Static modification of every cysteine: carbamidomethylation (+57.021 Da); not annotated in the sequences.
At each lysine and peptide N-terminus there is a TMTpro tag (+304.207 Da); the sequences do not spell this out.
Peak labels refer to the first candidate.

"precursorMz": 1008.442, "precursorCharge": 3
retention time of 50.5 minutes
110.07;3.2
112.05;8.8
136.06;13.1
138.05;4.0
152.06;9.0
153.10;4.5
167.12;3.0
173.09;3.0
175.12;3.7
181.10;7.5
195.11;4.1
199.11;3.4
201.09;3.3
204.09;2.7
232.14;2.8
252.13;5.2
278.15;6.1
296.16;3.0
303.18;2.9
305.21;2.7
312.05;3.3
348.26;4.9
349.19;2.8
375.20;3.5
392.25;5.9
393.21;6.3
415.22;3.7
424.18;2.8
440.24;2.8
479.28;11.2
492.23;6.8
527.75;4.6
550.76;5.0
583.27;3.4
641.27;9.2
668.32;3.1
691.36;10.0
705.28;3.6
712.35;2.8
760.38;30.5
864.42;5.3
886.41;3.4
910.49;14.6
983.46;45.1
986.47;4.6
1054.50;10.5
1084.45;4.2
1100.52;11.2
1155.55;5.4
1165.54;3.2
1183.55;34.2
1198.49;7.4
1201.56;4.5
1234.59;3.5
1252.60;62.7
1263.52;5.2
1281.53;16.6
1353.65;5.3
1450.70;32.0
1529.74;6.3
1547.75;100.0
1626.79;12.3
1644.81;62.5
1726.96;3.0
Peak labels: 175.12 y1 +R, 232.14 y2 +G, 303.18 y3 +A, 440.24 y4 +H, 712.35 y7 +GSQ, 886.41 y9 +SS, 983.46 y10 +P, 492.23 y10²⁺, 1054.50 y11 +A, 527.75 y11²⁺, 1155.55 y12 +T, 1252.60 y13 +P, 1353.65 y14 +T, 1450.70 y15 +P, 1547.75 y16 +P, 1644.81 y17 +P, 392.25 b1 +S, 479.28 b2 +S, 691.36 b4 +PD, 1084.45 b7 +S[+79.9663]PE, 1198.49 b8 +N, 1234.59 y13-H2O, 668.32 y14-H2O²⁺, 1529.74 y16-H2O, 1626.79 y17-H2O, 864.42 y18-H3PO4²⁺, 760.38 b5-H3PO4, 986.47 b7-H3PO4, 1100.52 b8-H3PO4, 1281.53 b9-H3PO4, 167.12 PP-CO internal, 173.09 TA internal, 181.10 PT-H2O internal, 195.11 PP internal, 199.11 PT internal, 278.15 PPT-H2O internal, 296.16 PPT internal, 393.21 PPPT internal, 110.07 imm H, 305.21 intact tag
Assignment: SSPDS[+79.9663]PENT[+79.9663]PPPTPTAPSSGSQHAGR
ID confidence: secure, 98%
Could also be: none
Modifications: phosphorylation on S5 and phosphorylation on T9
Protein's organism: Rattus norvegicus
Neutral mass: 3022.304 Da

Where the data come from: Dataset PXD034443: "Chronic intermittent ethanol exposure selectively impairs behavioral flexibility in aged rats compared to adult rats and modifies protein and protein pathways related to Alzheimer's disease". The sample comes from Rattus norvegicus. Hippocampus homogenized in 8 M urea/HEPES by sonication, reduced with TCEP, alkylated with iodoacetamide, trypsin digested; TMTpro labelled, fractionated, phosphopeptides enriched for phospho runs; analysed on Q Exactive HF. Conditions of this sample: material: hippocampus; time: aged (70 weeks old at start); extract: phosphopeptide enrichment; tmt mix: ethanol gavage and water gavage rats; fraction: 11. Digestion was done with trypsin. Spectra were acquired on Q Exactive HF.